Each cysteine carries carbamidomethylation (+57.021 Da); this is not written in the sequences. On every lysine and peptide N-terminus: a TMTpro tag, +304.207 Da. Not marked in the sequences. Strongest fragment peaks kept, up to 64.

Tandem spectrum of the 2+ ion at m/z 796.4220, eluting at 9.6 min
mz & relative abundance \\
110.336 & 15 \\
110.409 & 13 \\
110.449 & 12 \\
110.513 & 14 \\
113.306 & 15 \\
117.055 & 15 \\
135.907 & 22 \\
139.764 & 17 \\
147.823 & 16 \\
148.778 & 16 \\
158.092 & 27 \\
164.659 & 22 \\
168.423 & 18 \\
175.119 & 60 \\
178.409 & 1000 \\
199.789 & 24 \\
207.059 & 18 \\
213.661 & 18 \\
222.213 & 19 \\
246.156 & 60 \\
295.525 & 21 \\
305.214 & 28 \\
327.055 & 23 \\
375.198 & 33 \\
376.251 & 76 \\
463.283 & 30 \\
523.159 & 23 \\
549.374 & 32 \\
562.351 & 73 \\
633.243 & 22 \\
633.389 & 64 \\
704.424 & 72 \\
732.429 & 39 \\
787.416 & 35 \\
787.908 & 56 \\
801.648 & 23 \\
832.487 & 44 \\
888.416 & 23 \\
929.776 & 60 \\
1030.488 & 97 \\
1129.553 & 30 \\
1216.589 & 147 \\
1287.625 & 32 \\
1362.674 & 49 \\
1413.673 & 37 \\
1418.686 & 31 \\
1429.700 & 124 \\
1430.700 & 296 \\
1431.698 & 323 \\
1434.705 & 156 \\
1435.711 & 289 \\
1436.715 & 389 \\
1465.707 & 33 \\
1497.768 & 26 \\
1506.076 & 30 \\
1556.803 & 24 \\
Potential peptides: {"ASVAAQQQEEAR": "99%"}
PTMs: only the fixed ones; Precursor error: +0.5 ppm; Explained intensity: 22%; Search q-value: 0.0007; Species: Homo sapiens
Fragment annotation:
1216.589,y11
1030.488,y9
376.251,b1
562.351,b3
704.424,b5
633.389,b4
175.119,y1
246.156,y2
787.908,prec-NH3++
832.487,b6
787.416,prec-H2O++
375.198,y3
463.283,b2
1129.553,y10
305.214,intact tag
158.092,y1-NH3
888.416,y7

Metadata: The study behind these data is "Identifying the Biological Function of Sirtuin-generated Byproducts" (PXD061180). Sample origin: Homo sapiens. Sample details: strain: HCT116; material: cell lysate; extract: soluble fraction after 48-58 °C heat gradient; multiplexed treatments: water control, O-acetyl-ADP-ribose, ADP-ribose, nicotinamide, NAD, AMP (1 mM each). The peptides result from digestion with trypsin. MS2 spectra: HCD, acquired on Orbitrap Fusion Lumos.